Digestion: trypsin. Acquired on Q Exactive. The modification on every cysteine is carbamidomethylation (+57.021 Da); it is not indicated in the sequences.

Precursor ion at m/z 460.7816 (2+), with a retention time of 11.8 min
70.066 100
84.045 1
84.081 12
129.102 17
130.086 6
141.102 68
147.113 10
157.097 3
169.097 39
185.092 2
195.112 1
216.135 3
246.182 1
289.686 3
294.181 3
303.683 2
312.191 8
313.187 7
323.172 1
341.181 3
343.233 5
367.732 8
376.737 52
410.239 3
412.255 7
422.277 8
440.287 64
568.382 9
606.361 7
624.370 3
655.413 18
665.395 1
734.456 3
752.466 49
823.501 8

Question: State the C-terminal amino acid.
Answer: The residue is lysine (K).

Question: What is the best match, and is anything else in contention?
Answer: PAPSKPPVK
How sure: 99%

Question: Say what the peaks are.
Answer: imm. P 70.066; imm. K-NH3 84.081; y(1)-H2O 129.102; y(1)-NH3 130.086; a(2) 141.102; y(1) 147.113; internal PS-CO 157.097; b(2) 169.097; internal PS 185.092; internal PP 195.112; internal SK 216.135; y(2) 246.182; internal PPV 294.181; internal PSK 313.187; y(3) 343.233; y(7)-H2O(2+) 367.732; y(7)(2+) 376.737; internal PSKP 410.239; y(8)(2+) 412.255; y(4)-H2O 422.277; y(4) 440.287; y(5) 568.382; internal PSKPPV 606.361; y(6) 655.413; y(7)-H2O 734.456; y(7) 752.466; y(8) 823.501

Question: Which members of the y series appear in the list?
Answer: y1, y2, y3, y4, y5, y6, y7 and y8.